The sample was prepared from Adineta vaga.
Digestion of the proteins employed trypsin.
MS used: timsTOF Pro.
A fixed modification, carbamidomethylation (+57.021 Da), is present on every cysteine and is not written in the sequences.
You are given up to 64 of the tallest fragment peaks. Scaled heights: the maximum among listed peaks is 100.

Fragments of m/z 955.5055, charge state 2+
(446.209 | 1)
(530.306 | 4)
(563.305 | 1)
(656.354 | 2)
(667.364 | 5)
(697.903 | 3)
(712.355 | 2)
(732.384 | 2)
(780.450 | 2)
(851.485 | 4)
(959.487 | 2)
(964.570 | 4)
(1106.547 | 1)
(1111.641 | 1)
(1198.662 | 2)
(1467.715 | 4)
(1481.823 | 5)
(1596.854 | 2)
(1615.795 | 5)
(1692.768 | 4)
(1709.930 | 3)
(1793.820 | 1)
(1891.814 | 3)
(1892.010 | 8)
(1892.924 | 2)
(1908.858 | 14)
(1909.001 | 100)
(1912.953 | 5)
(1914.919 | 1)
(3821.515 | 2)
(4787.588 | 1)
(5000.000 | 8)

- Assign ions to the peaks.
  y4 530.306; y5 667.364; y12^2 697.903; b7 712.355; y6 780.450; y7 851.485; y8 964.570; y9 1111.641; y10 1198.662; y13 1481.823; y14 1596.854; y15 1709.930

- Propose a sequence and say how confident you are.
  EALDSPVSFLALHNQIR
Estimated probability: 0.99
Also possible: n/a

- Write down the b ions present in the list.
  b7.